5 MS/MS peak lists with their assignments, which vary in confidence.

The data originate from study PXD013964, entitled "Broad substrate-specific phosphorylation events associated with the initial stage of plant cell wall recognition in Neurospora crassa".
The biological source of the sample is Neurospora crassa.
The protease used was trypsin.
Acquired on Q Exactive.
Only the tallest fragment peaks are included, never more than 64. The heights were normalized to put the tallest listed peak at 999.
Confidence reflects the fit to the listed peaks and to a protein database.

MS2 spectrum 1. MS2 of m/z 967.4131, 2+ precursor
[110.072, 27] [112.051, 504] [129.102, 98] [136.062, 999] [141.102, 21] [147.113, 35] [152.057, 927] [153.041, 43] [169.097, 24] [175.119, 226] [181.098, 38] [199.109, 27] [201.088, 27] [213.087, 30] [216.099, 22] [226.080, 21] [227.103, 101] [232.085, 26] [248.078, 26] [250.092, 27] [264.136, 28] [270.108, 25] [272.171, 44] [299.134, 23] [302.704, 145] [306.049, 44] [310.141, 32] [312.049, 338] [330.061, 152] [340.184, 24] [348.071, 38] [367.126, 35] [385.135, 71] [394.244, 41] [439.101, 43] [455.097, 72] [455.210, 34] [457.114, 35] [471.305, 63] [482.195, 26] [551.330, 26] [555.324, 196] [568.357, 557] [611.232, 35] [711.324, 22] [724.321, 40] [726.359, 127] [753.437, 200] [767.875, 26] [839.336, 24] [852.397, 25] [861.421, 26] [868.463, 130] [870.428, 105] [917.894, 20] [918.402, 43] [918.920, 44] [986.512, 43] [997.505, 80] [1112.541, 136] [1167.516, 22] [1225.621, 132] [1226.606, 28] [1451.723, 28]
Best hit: DGET[Phospho]PELDEDGQPPAKR
Assignment confidence: 99%
Modifications: phosphorylation on T4
Elemental formula: C76H121N22O35P
Error: +0.7 ppm
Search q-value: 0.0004
Residues the ladder does not order: D1-T4, P5-E6, G11-Q12, P14-K16
Peak assignments:
[110.072, 27] [n/a] [112.051, 504] [n/a] [129.102, 98] [n/a] [136.062, 999] [n/a] [141.102, 21] [n/a] [147.113, 35] [n/a] [152.057, 927] [n/a] [153.041, 43] [n/a] [169.097, 24] [n/a] [175.119, 226] [y1] [181.098, 38] [n/a] [199.109, 27] [n/a] [201.088, 27] [n/a] [213.087, 30] [n/a] [216.099, 22] [n/a] [226.080, 21] [n/a] [227.103, 101] [n/a] [232.085, 26] [n/a] [248.078, 26] [n/a] [250.092, 27] [n/a] [264.136, 28] [n/a] [270.108, 25] [n/a] [272.171, 44] [n/a] [299.134, 23] [n/a] [302.704, 145] [n/a] [306.049, 44] [n/a] [310.141, 32] [n/a] [312.049, 338] [n/a] [330.061, 152] [n/a] [340.184, 24] [internal PEL] [348.071, 38] [n/a] [367.126, 35] [n/a] [385.135, 71] [b4-H3PO4] [394.244, 41] [internal PPAK] [439.101, 43] [n/a] [455.097, 72] [n/a] [455.210, 34] [n/a] [457.114, 35] [n/a] [471.305, 63] [y4] [482.195, 26] [b5-H3PO4] [551.330, 26] [y5-NH3] [555.324, 196] [n/a] [568.357, 557] [y5] [611.232, 35] [b6-H3PO4] [711.324, 22] [n/a] [724.321, 40] [b7-H3PO4] [726.359, 127] [y13 2+] [753.437, 200] [y7] [767.875, 26] [y14-H3PO4 2+] [839.336, 24] [b8-H3PO4] [852.397, 25] [n/a] [861.421, 26] [n/a] [868.463, 130] [y8] [870.428, 105] [n/a] [917.894, 20] [n/a] [918.402, 43] [n/a] [918.920, 44] [n/a] [986.512, 43] [n/a] [997.505, 80] [y9] [1112.541, 136] [y10] [1167.516, 22] [n/a] [1225.621, 132] [y11] [1226.606, 28] [n/a] [1451.723, 28] [y13]

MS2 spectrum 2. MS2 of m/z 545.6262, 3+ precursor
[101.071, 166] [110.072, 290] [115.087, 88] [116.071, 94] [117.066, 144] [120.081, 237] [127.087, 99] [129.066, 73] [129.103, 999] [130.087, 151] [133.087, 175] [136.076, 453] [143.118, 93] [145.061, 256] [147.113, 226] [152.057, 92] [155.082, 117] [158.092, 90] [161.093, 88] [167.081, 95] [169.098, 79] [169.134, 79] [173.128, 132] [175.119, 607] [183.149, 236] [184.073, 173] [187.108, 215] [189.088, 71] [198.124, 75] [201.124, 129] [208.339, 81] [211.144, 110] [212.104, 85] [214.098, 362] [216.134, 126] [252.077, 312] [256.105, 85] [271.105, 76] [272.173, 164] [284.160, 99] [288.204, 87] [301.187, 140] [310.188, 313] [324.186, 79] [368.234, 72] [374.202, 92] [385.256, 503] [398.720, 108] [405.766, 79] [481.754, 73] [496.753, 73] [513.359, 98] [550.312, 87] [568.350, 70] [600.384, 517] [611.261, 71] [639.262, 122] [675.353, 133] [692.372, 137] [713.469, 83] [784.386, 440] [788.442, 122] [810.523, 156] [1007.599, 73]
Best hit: SGSGIKQS[Phospho]PISKPIR
Assignment confidence: 98%
Modifications: phosphorylation on S8
Elemental formula: C67H120N21O24P
Error: +0.9 ppm
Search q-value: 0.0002
Residues the ladder does not order: S1-G2, S3-S8, S11-K12
Peak assignments:
[101.071, 166] [Q immonium] [110.072, 290] [n/a] [115.087, 88] [n/a] [116.071, 94] [n/a] [117.066, 144] [a2] [120.081, 237] [n/a] [127.087, 99] [n/a] [129.066, 73] [n/a] [129.103, 999] [n/a] [130.087, 151] [n/a] [133.087, 175] [n/a] [136.076, 453] [n/a] [143.118, 93] [n/a] [145.061, 256] [b2] [147.113, 226] [n/a] [152.057, 92] [n/a] [155.082, 117] [n/a] [158.092, 90] [y1-NH3] [161.093, 88] [n/a] [167.081, 95] [n/a] [169.098, 79] [n/a] [169.134, 79] [n/a] [173.128, 132] [n/a] [175.119, 607] [y1] [183.149, 236] [n/a] [184.073, 173] [n/a] [187.108, 215] [n/a] [189.088, 71] [n/a] [198.124, 75] [n/a] [201.124, 129] [n/a] [208.339, 81] [n/a] [211.144, 110] [n/a] [212.104, 85] [n/a] [214.098, 362] [n/a] [216.134, 126] [n/a] [252.077, 312] [n/a] [256.105, 85] [n/a] [271.105, 76] [b4-H2O] [272.173, 164] [n/a] [284.160, 99] [n/a] [288.204, 87] [y2] [301.187, 140] [n/a] [310.188, 313] [n/a] [324.186, 79] [n/a] [368.234, 72] [y3-NH3] [374.202, 92] [n/a] [385.256, 503] [y3] [398.720, 108] [n/a] [405.766, 79] [y7 2+] [481.754, 73] [n/a] [496.753, 73] [n/a] [513.359, 98] [n/a] [550.312, 87] [n/a] [568.350, 70] [y10-H3PO4 2+] [600.384, 517] [y5] [611.261, 71] [n/a] [639.262, 122] [n/a] [675.353, 133] [n/a] [692.372, 137] [n/a] [713.469, 83] [y6] [784.386, 440] [n/a] [788.442, 122] [n/a] [810.523, 156] [y7] [1007.599, 73] [y9-H3PO4]

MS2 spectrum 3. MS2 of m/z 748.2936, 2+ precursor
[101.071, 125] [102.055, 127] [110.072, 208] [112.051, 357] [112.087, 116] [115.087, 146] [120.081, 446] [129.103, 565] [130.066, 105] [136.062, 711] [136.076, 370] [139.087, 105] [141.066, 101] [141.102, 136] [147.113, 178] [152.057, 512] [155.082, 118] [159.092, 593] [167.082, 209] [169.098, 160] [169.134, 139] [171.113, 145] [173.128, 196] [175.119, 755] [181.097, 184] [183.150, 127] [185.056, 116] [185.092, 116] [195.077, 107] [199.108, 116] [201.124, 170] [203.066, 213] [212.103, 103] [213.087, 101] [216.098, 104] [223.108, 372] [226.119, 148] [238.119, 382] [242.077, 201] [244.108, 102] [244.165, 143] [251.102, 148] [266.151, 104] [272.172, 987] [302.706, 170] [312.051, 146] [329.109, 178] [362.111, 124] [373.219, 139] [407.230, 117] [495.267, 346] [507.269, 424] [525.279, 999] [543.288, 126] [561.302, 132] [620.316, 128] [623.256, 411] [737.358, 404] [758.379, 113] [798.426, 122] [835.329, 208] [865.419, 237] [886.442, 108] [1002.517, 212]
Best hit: DSGSWGAPDPSS[Phospho]PR
Assignment confidence: 80%
Other candidates: DSGSWGAPDPS[Phospho]SPR 10%
Peak assignments for the leading candidate:
[101.071, 125] [n/a] [102.055, 127] [n/a] [110.072, 208] [n/a] [112.051, 357] [n/a] [112.087, 116] [R-NH3 immonium] [115.087, 146] [n/a] [120.081, 446] [n/a] [129.103, 565] [n/a] [130.066, 105] [n/a] [136.062, 711] [n/a] [136.076, 370] [n/a] [139.087, 105] [n/a] [141.066, 101] [n/a] [141.102, 136] [n/a] [147.113, 178] [n/a] [152.057, 512] [n/a] [155.082, 118] [n/a] [159.092, 593] [W immonium] [167.082, 209] [n/a] [169.098, 160] [n/a] [169.134, 139] [n/a] [171.113, 145] [n/a] [173.128, 196] [n/a] [175.119, 755] [y1] [181.097, 184] [n/a] [183.150, 127] [n/a] [185.056, 116] [b2-H2O] [185.092, 116] [n/a] [195.077, 107] [n/a] [199.108, 116] [n/a] [201.124, 170] [n/a] [203.066, 213] [b2] [212.103, 103] [n/a] [213.087, 101] [n/a] [216.098, 104] [n/a] [223.108, 372] [n/a] [226.119, 148] [internal GAP] [238.119, 382] [n/a] [242.077, 201] [b3-H2O] [244.108, 102] [n/a] [244.165, 143] [n/a] [251.102, 148] [n/a] [266.151, 104] [n/a] [272.172, 987] [y2] [302.706, 170] [n/a] [312.051, 146] [n/a] [329.109, 178] [b4-H2O] [362.111, 124] [n/a] [373.219, 139] [n/a] [407.230, 117] [n/a] [495.267, 346] [n/a] [507.269, 424] [n/a] [525.279, 999] [y5-H3PO4] [543.288, 126] [n/a] [561.302, 132] [n/a] [620.316, 128] [n/a] [623.256, 411] [y5] [737.358, 404] [y7-H3PO4] [758.379, 113] [n/a] [798.426, 122] [n/a] [835.329, 208] [y7] [865.419, 237] [y9-H3PO4] [886.442, 108] [n/a] [1002.517, 212] [n/a]

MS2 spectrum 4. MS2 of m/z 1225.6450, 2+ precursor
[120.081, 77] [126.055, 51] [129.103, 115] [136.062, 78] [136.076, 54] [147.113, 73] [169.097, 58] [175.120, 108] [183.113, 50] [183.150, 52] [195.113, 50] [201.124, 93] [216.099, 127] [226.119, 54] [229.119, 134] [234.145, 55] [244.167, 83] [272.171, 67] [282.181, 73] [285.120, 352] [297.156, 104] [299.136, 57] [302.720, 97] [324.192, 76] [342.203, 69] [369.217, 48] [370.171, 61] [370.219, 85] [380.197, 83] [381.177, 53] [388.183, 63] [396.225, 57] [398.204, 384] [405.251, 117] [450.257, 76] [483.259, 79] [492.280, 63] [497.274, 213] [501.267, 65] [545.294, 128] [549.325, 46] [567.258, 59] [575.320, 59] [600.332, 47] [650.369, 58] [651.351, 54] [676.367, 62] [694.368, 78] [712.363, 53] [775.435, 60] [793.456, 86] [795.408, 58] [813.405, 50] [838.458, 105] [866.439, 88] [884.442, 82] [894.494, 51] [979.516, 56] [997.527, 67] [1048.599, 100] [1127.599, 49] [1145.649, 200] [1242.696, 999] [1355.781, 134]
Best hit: TNS[Phospho]IVSQTAILPPPISTTVTTTK
Assignment confidence: 65%
Other candidates: TNSIVSQT[Phospho]AILPPPISTTVTTTK 20%; TNSIVS[Phospho]QTAILPPPISTTVTTTK 10%
Peak assignments for the leading candidate:
[120.081, 77] [n/a] [126.055, 51] [n/a] [129.103, 115] [y1-H2O] [136.062, 78] [n/a] [136.076, 54] [n/a] [147.113, 73] [y1] [169.097, 58] [n/a] [175.120, 108] [n/a] [183.113, 50] [internal IS-H2O] [183.150, 52] [n/a] [195.113, 50] [internal PP] [201.124, 93] [internal IS] [216.099, 127] [b2] [226.119, 54] [n/a] [229.119, 134] [n/a] [234.145, 55] [n/a] [244.167, 83] [n/a] [272.171, 67] [n/a] [282.181, 73] [n/a] [285.120, 352] [b3-H3PO4] [297.156, 104] [n/a] [299.136, 57] [n/a] [302.720, 97] [n/a] [324.192, 76] [n/a] [342.203, 69] [n/a] [369.217, 48] [n/a] [370.171, 61] [n/a] [370.219, 85] [n/a] [380.197, 83] [n/a] [381.177, 53] [n/a] [388.183, 63] [internal SQTA] [396.225, 57] [n/a] [398.204, 384] [b4-H3PO4] [405.251, 117] [internal LPPP] [450.257, 76] [y4] [483.259, 79] [n/a] [492.280, 63] [internal PPPIS] [497.274, 213] [b5-H3PO4] [501.267, 65] [n/a] [545.294, 128] [n/a] [549.325, 46] [y5] [567.258, 59] [n/a] [575.320, 59] [n/a] [600.332, 47] [n/a] [650.369, 58] [y6] [651.351, 54] [n/a] [676.367, 62] [n/a] [694.368, 78] [n/a] [712.363, 53] [b7-H3PO4] [775.435, 60] [n/a] [793.456, 86] [n/a] [795.408, 58] [n/a] [813.405, 50] [b8-H3PO4] [838.458, 105] [y8] [866.439, 88] [n/a] [884.442, 82] [b9-H3PO4] [894.494, 51] [n/a] [979.516, 56] [n/a] [997.527, 67] [b10-H3PO4] [1048.599, 100] [y10] [1127.599, 49] [n/a] [1145.649, 200] [y11] [1242.696, 999] [y12] [1355.781, 134] [y13]

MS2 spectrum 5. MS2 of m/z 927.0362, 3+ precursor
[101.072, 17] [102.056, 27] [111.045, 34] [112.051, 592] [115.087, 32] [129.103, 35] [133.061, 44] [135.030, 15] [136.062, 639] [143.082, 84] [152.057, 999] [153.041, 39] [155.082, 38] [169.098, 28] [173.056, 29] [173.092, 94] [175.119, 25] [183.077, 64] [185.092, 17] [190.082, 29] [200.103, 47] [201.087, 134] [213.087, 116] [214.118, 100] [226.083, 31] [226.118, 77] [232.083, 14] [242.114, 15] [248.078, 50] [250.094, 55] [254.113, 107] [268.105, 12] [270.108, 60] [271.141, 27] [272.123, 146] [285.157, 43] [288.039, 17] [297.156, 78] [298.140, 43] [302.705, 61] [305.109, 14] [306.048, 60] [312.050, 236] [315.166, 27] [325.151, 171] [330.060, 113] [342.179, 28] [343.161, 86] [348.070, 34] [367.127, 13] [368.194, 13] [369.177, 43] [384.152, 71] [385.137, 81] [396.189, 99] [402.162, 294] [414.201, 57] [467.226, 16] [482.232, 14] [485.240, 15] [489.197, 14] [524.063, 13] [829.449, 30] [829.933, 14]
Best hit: EAAAAAQAGT[Phospho]PTTSHSHQEINGS[Phospho]PDGN
Assignment confidence: 15%
Other candidates: EAAAAAQAGT[Phospho]PTTSHS[Phospho]HQEINGSPDGN 10%; EAAAAAQAGT[Phospho]PTTS[Phospho]HSHQEINGSPDGN 10%; EAAAAAQAGTPTTSHS[Phospho]HQEINGS[Phospho]PDGN 10%
Peak assignments for the leading candidate:
[101.072, 17] [Q immonium] [102.056, 27] [a1] [111.045, 34] [n/a] [112.051, 592] [n/a] [115.087, 32] [n/a] [129.103, 35] [n/a] [133.061, 44] [y1] [135.030, 15] [n/a] [136.062, 639] [n/a] [143.082, 84] [n/a] [152.057, 999] [n/a] [153.041, 39] [n/a] [155.082, 38] [n/a] [169.098, 28] [n/a] [173.056, 29] [y2-NH3] [173.092, 94] [a2] [175.119, 25] [n/a] [183.077, 64] [b2-H2O] [185.092, 17] [n/a] [190.082, 29] [y2] [200.103, 47] [n/a] [201.087, 134] [b2] [213.087, 116] [n/a] [214.118, 100] [internal AAA] [226.083, 31] [n/a] [226.118, 77] [n/a] [232.083, 14] [n/a] [242.114, 15] [n/a] [248.078, 50] [n/a] [250.094, 55] [n/a] [254.113, 107] [b3-H2O] [268.105, 12] [n/a] [270.108, 60] [internal PDG] [271.141, 27] [internal AAQ] [272.123, 146] [b3] [285.157, 43] [internal ING] [288.039, 17] [n/a] [297.156, 78] [n/a] [298.140, 43] [n/a] [302.705, 61] [n/a] [305.109, 14] [y3] [306.048, 60] [n/a] [312.050, 236] [n/a] [315.166, 27] [a4] [325.151, 171] [b4-H2O] [330.060, 113] [n/a] [342.179, 28] [internal AAAQ] [343.161, 86] [b4] [348.070, 34] [n/a] [367.127, 13] [n/a] [368.194, 13] [n/a] [369.177, 43] [n/a] [384.152, 71] [y4-H2O] [385.137, 81] [y4-NH3] [396.189, 99] [b5-H2O] [402.162, 294] [y4] [414.201, 57] [b5] [467.226, 16] [b6-H2O] [482.232, 14] [n/a] [485.240, 15] [b6] [489.197, 14] [n/a] [524.063, 13] [n/a] [829.449, 30] [n/a] [829.933, 14] [n/a]